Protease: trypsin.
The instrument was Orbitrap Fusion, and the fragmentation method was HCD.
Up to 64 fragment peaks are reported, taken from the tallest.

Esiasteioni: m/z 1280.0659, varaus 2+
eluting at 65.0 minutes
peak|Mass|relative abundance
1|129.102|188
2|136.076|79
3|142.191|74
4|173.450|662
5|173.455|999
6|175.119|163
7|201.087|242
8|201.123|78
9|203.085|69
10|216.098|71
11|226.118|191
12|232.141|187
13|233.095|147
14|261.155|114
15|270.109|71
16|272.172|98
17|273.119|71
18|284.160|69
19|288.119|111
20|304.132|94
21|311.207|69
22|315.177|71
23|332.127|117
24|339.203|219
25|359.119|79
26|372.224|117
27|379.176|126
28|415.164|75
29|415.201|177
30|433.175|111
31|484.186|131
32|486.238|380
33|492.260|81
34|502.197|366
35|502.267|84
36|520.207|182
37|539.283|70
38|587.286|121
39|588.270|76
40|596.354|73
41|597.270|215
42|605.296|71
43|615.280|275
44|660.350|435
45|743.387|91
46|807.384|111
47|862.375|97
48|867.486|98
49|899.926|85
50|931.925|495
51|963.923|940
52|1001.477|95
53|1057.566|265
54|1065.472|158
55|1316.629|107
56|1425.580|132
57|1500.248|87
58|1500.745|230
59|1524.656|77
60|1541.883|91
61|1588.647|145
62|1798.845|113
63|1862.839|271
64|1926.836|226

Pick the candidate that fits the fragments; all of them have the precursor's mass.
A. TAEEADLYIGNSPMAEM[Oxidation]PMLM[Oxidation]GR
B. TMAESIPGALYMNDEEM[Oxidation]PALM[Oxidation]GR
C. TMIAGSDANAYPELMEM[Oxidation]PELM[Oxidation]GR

B fits best.

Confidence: 99%
Peak identities:
imm. Y	136.08
y_1	175.12
PGA internal	226.12
y_2	232.14
b_2	233.10
AES-H2O internal	270.11
AES internal	288.12
b_3	304.13
y_3-CH4SO	315.18
MAE internal	332.13
IPGA internal	339.20
NDE internal	359.12
y_3	379.18
b_4-H2O	415.16
b_4	433.18
PALM[Oxidation]G internal	486.24
y_4	492.26
b_5-H2O	502.20
PGALY internal	502.27
b_5	520.21
y_6-CH4SO	596.35
b_6-H2O	615.28
y_6	660.35
y_7-CH4SO	743.39
y_7	807.38
y_17-CH4SO 2+	931.93
y_17 2+	963.92
y_9-CH4SO	1001.48
y_9	1065.47
y_12	1425.58
y_13	1588.65
y_17-CH4SO	1862.84
y_17	1926.84